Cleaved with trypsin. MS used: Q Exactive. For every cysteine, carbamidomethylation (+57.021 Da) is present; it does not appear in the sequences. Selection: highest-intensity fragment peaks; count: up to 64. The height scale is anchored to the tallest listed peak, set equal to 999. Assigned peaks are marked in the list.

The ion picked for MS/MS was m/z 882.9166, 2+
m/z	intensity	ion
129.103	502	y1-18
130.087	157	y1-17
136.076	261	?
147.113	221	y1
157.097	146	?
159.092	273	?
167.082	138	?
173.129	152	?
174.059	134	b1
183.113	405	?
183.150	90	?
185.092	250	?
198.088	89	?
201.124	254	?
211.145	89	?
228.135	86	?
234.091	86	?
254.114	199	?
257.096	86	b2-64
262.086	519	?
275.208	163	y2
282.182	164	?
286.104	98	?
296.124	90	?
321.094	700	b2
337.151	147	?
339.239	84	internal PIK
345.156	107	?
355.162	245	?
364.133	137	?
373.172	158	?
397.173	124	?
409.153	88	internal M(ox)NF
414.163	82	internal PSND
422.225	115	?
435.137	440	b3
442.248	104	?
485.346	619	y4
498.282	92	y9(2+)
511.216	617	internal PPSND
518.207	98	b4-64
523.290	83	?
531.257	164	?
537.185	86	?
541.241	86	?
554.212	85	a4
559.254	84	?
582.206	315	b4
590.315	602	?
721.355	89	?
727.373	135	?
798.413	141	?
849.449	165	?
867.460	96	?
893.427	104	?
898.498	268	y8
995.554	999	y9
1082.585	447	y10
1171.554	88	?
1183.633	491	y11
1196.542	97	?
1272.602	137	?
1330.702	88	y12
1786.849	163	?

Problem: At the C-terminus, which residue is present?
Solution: K (lysine).

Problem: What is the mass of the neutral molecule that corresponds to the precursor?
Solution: M = (m/z − 1.00728) × 2 = 1763.819 Da.

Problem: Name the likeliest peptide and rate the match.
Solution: {"(ac)-MM(ox)NFTSPPSNDPIKK": 0.95, "(ac)-M(ox)MNFTSPPSNDPIKK": 0.05}

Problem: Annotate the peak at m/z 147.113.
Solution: The ion y1 accounts for m/z 147.113: the last residue (K), charge 1+.

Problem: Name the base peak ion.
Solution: That peak, m/z 995.554, is y9: the last 9 residues (PPSNDPIKK), charge 1+.